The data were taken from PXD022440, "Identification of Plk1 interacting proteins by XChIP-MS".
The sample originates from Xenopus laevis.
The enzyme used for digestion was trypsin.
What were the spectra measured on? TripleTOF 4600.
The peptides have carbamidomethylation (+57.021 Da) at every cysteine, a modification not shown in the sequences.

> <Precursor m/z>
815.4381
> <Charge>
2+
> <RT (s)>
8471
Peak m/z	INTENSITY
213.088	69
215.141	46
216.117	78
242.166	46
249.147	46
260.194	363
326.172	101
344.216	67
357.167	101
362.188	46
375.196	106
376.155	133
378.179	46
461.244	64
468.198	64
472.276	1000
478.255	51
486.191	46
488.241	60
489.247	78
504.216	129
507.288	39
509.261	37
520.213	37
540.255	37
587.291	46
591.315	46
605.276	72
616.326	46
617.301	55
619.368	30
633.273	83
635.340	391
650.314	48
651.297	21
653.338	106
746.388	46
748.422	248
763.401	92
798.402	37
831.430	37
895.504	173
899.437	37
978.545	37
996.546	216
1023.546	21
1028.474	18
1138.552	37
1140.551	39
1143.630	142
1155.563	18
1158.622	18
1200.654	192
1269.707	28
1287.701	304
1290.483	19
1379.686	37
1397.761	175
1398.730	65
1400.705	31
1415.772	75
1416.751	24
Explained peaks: 260.194 -> y2 | 472.276 -> y4 | 635.340 -> y5 | 748.422 -> y6 | 895.504 -> y7 | 996.546 -> y8 | 1143.630 -> y9 | 215.141 -> b2 | 978.545 -> y8-H2O | 326.172 -> b3-NH3 | 617.301 -> b6-NH3 | 1140.551 -> b10-H2O | 213.088 -> PD internal
Top candidate: TLQSGFTFLYPDLK (99%)
Formula: C78H116N16O22 | Error: +10.2 ppm | Intensity explained: 48% | Cleavages seen: 8 of 13 | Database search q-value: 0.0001 | From protein: Epimerase family protein SDR39U1 (XELAEV_18010298mg, A0A974DTY2) | Location: 279-292 | Neutral mass: 1628.862 Da